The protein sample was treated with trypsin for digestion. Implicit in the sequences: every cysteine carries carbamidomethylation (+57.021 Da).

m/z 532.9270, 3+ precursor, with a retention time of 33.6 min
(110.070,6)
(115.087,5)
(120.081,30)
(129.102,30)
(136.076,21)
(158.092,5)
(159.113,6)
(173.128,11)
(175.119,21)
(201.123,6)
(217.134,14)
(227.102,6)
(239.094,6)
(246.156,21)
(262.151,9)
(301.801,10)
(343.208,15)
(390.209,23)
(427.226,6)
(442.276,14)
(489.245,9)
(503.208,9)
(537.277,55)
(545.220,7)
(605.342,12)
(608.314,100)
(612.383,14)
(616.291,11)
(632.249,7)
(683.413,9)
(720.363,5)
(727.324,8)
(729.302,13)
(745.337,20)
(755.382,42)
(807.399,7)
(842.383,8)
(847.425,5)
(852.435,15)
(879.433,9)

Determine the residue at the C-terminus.
Arginine, R.

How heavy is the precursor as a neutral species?
Neutral mass: 1595.759 Da; formula: (m/z − 1.00728) × 3.

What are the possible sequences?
{"LSKDGDEPFAFQSR": "99%"}

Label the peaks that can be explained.
175.119 y1
262.151 y2
390.209 y3
537.277 y4
608.314 y5
755.382 y6
852.435 y7
201.123 b2
616.291 b6
745.337 b7
842.383 b8
158.092 y1-NH3
727.324 b7-H2O
173.128 a2
227.102 int(EP)
120.081 immonium F
Apparently also in the isolation window: LTDETCASDYVAPR [z=3] - y3 343.208, y4 442.276, y5 605.342, y6 720.363, y7 807.399